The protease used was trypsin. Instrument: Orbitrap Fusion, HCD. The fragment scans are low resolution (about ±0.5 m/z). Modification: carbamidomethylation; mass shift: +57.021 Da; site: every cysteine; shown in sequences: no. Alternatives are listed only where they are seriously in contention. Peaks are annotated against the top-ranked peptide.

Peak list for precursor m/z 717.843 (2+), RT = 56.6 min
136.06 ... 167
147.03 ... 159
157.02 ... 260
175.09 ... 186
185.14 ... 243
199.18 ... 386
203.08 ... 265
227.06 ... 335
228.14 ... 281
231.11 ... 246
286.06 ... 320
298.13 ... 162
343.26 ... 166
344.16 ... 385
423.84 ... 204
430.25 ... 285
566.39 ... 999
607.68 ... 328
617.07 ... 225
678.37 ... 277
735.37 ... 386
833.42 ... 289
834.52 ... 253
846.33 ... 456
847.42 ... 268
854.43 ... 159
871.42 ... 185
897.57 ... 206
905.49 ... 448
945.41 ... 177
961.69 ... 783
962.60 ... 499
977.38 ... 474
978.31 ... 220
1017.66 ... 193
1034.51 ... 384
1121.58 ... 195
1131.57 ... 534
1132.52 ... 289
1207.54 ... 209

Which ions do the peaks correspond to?
ion	m/z
y1	147.03
a2	175.09
b2-H2O	185.14
b2	203.08
b3-H2O	286.06
y10++	566.39
y11++	617.07
y6	735.37
y8	905.49
y9	1034.51
y10	1131.57
y10 13C	1132.52

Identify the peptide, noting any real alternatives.
DSTPEAVSCLLDK
How sure: secure, 99%
Close rivals: none

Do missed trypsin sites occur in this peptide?
No missed cleavages.